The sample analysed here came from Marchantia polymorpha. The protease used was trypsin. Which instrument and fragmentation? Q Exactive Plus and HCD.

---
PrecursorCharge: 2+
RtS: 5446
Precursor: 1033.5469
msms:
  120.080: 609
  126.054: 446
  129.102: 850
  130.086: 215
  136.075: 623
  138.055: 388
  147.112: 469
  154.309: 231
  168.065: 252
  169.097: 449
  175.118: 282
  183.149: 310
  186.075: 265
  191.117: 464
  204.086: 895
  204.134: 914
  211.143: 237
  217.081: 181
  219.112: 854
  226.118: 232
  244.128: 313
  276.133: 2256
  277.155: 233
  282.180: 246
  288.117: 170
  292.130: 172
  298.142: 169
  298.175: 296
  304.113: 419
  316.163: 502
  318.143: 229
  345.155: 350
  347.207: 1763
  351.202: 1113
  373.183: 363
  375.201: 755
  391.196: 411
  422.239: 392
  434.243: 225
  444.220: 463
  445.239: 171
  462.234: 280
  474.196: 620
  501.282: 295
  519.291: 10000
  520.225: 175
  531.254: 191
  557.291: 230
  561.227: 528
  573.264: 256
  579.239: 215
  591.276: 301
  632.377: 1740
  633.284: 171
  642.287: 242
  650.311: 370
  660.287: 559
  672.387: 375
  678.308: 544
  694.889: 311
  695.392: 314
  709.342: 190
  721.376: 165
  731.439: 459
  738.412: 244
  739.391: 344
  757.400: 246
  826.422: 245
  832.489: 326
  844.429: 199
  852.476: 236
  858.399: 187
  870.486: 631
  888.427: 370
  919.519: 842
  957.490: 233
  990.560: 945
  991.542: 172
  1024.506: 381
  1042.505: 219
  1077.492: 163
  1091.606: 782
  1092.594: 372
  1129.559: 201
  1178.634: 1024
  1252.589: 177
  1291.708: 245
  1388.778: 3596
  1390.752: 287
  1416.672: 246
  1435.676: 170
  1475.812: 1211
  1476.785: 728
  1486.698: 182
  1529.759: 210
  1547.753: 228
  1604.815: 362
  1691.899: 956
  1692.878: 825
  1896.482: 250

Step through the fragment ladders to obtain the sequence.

For precursor m/z 1033.5469 and charge 2+: neutral mass 2065.079 Da.

Beginning at water plus a proton (19.018), read the y ions from the C-terminus:
y1 147.112: +128.094 = K
y2 204.134: +57.022 = G
y3 351.202: +147.068 = F
y4 422.239: +71.037 = A
y5 519.291: +97.052 = P
y6 632.377: +113.086 = L/I
y7 731.439: +99.062 = V
y8 832.489: +101.050 = T
y9 919.519: +87.030 = S
y10 990.560: +71.041 = A
y11 1091.606: +101.046 = T
y12 1178.634: +87.028 = S
y14 1388.778: +210.144 = a gap (could be L/I + P, in either order)
y15 1475.812: +87.034 = S
What is left from the last y ion to MH+: 590.27 = unidentified residues

Here is the b series, read from the N-terminus and starting from a proton (1.007):
b2 219.112: +218.105 = a gap (could be A + F, in either order)
b3 276.133: +57.021 = G
b4 375.201: +99.068 = V
b5 462.234: +87.033 = S
b6 591.276: +129.042 = E
b7 678.308: +87.032 = S

Together the steps give (218.105 Da)GVSES(210.144 Da)STASTVLPAFGK, with each open stretch written as its mass. Leu and Ile weigh the same, so both are written L.

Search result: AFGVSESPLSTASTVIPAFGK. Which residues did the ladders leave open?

- AF: calculated 218.106, observed 218.105
- PL: calculated 210.137, observed 210.144
The peptide's calculated mass is 2065.073 Da.

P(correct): 99%
Interpreted peaks:
* 120.080 = imm. F
* 129.102 = y1-H2O
* 130.086 = y1-NH3
* 147.112 = y1
* 169.097 = internal PA
* 183.149 = internal PL-CO
* 191.117 = a2
* 204.134 = y2
* 211.143 = internal PL
* 217.081 = internal SE
* 219.112 = b2
* 226.118 = internal GVS-H2O
* 244.128 = internal GVS
* 276.133 = b3
* 282.180 = internal IPA
* 298.175 = internal SPL
* 304.113 = internal SES
* 316.163 = internal PAF
* 347.207 = a4
* 351.202 = y3
* 375.201 = b4
* 391.196 = internal FGVS
* 422.239 = y4
* 444.220 = b5-H2O
* 462.234 = b5
* 519.291 = y5
* 557.291 = internal PLSTAS
* 573.264 = b6-H2O
* 591.276 = b6
* 632.377 = y6
* 650.311 = a7
* 678.308 = b7
* 694.889 = y14(2+)
* 695.392 = y14(2+) iso1
* 731.439 = y7
* 738.412 = y15(2+)
* 832.489 = y8
* 919.519 = y9
* 990.560 = y10
* 1091.606 = y11
* 1129.559 = b12-H2O
* 1178.634 = y12
* 1388.778 = y14
* 1475.812 = y15